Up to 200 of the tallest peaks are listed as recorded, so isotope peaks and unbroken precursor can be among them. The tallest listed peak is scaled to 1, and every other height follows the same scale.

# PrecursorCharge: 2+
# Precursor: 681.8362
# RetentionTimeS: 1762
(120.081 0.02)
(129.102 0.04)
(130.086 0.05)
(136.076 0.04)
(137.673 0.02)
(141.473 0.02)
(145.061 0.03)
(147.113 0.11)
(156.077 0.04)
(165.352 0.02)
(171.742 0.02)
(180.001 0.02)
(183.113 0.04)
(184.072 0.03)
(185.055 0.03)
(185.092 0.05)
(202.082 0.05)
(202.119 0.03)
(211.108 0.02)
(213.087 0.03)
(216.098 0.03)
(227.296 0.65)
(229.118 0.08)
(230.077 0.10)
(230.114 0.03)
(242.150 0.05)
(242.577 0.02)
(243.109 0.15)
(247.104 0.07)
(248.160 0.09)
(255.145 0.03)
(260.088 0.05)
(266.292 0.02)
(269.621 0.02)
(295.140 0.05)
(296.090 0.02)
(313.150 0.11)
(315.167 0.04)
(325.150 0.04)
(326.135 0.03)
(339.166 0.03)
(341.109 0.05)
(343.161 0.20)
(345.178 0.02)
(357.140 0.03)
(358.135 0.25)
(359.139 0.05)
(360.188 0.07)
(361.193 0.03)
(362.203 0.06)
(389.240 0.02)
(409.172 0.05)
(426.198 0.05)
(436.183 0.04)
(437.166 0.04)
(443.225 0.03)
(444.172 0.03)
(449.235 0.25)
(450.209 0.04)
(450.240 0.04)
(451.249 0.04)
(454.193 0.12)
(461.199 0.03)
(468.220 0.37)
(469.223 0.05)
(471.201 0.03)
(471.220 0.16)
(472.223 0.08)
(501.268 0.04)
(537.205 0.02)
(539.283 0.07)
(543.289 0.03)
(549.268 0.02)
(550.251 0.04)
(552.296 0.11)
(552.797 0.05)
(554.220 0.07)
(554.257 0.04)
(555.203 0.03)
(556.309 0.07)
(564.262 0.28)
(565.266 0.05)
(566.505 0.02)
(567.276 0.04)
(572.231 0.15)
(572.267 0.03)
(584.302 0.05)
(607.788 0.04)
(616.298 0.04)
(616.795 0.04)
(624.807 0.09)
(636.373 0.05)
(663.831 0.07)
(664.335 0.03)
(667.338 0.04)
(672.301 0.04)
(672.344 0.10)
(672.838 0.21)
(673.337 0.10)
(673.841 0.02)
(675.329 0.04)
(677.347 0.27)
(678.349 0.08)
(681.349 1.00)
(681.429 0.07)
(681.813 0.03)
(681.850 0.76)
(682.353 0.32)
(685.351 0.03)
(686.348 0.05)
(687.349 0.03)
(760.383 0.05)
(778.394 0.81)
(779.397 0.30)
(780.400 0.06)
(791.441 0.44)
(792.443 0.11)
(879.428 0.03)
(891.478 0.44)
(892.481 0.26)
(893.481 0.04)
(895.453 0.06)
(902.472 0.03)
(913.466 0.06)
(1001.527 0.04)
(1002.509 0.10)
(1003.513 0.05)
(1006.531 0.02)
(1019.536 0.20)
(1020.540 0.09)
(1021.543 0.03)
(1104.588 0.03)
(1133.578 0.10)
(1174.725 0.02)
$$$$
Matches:
- SGDPSQPLLPQHS, 99%
Modified residues: none
Formula: C58H91N17O21
Error: +0.2 ppm
Explained intensity: 16%
Bond coverage: 7 of 12
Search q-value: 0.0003
Protein's organism: Homo sapiens
Order taken from the database: S1-G2, P7-L9, P10-Q11, H12-S13
Peak assignments: 791.441 y7; 468.220 y4; 243.109 y2; 572.231 b6; 313.150 PSQ internal; 792.443 y7 13C; 552.296 y10 2+; 554.220 b6-H2O; 895.453 b9; 295.140 PSQ-H2O internal; 552.797 y10 2+ 13C; 260.088 b3; 636.373 PSQPLL internal; 469.223 y4 13C; 450.209 y4-H2O; 451.249 y8-H2O 2+; 902.472 y8-NH3; 357.140 b4; 444.172 b5; 543.289 y10-H2O 2+; 145.061 b2; 555.203 b6-NH3; 1006.531 y9

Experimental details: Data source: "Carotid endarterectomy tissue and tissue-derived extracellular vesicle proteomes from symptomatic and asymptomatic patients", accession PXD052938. The biological source of the sample is Homo sapiens. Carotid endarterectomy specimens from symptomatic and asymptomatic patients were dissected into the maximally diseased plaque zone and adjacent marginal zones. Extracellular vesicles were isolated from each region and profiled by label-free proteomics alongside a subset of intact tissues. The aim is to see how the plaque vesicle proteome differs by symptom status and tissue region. Enzyme: trypsin. Instrument and fragmentation method: Orbitrap Exploris 480, HCD.